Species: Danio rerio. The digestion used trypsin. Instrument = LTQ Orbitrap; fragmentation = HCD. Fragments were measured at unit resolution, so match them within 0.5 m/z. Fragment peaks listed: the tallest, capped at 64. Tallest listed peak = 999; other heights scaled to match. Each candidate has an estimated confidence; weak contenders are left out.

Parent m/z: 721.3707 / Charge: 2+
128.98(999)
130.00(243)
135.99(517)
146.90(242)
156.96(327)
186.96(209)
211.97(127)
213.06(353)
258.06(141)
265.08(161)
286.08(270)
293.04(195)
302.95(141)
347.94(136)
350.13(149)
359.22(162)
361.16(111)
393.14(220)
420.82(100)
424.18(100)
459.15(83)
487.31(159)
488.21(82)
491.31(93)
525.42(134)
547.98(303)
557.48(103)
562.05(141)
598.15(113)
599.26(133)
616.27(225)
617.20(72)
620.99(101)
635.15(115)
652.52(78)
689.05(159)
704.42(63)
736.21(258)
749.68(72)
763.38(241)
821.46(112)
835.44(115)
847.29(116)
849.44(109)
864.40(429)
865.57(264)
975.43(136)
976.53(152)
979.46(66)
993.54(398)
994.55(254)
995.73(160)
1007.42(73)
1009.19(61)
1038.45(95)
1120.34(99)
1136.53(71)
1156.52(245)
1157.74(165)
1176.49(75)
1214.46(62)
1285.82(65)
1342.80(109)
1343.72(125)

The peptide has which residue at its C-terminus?
Lysine, written K.

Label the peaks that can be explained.
y1 +K (146.90); y4 +AIR (487.31); y5 +E (616.27); y6 +F (763.38); y7 +T (864.40); y8 +E (993.54); y9 +Y (1156.52); b2 +VG (156.96); b3 +E (286.08); y5-NH3 (599.26); y8-H2O (975.43); a2 (128.98); a3 (258.06); Imm-Y (135.99); y5 isotope (617.20); y7 isotope (865.57); y8 isotope (994.55)

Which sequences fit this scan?
VGEYETFEAIRK (secure)

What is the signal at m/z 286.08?
You are looking at b3 at m/z 286.08, which corresponds to the first 3 residues (VGE), charge 1+.